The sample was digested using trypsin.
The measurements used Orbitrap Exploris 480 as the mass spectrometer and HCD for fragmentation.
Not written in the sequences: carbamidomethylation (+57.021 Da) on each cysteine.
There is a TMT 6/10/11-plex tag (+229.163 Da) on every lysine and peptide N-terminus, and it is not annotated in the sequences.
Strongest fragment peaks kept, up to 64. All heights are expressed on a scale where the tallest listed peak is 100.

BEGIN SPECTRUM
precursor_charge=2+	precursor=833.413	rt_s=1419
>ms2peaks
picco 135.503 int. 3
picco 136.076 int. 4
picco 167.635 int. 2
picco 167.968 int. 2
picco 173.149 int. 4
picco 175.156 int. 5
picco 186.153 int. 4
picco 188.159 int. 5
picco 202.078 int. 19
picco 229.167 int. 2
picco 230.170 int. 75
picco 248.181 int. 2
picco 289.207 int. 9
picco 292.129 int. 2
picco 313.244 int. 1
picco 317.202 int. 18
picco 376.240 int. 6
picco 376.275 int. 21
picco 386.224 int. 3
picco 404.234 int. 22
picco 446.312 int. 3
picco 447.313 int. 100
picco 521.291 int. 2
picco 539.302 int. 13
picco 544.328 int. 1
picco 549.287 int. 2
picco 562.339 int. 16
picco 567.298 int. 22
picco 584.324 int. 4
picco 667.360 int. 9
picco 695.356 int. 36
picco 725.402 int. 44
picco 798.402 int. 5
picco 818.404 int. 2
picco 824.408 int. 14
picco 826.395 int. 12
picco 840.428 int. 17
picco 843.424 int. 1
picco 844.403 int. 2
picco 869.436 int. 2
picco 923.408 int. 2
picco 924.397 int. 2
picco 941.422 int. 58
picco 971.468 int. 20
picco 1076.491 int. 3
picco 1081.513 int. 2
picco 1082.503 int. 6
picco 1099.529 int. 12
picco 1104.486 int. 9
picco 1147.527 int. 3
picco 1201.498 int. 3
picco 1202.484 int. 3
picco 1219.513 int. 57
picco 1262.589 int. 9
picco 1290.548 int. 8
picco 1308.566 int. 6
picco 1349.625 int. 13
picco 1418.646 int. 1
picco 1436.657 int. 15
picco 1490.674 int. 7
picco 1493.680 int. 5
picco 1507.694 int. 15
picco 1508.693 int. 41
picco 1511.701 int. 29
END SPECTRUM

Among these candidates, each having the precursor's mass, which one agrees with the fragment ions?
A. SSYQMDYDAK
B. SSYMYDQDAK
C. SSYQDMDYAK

A, i.e. SSYQMDYDAK. b and y ions with a match: 18 for A, 12 for B and 14 for C.

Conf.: 0.99
Explained peaks:
- 136.076: imm(Y)
- 230.170: cleaved tag
- 289.207: a1
- 292.129: internal-YQ
- 317.202: b1
- 376.240: a2
- 376.275: y1
- 386.224: b2-H2O
- 404.234: b2
- 447.313: y2
- 539.302: a3
- 544.328: y3-H2O
- 549.287: b3-H2O
- 562.339: y3
- 567.298: b3
- 667.360: a4
- 695.356: b4
- 725.402: y4
- 798.402: a5
- 824.408: p-H2O++
- 826.395: b5
- 840.428: y5
- 923.408: b6-H2O
- 924.397: b6-NH3
- 941.422: b6
- 971.468: y6
- 1076.491: a7
- 1081.513: y7-H2O
- 1082.503: y7-NH3
- 1099.529: y7
- 1104.486: b7
- 1201.498: b8-H2O
- 1202.484: b8-NH3
- 1219.513: b8
- 1262.589: y8
- 1290.548: b9
- 1349.625: y9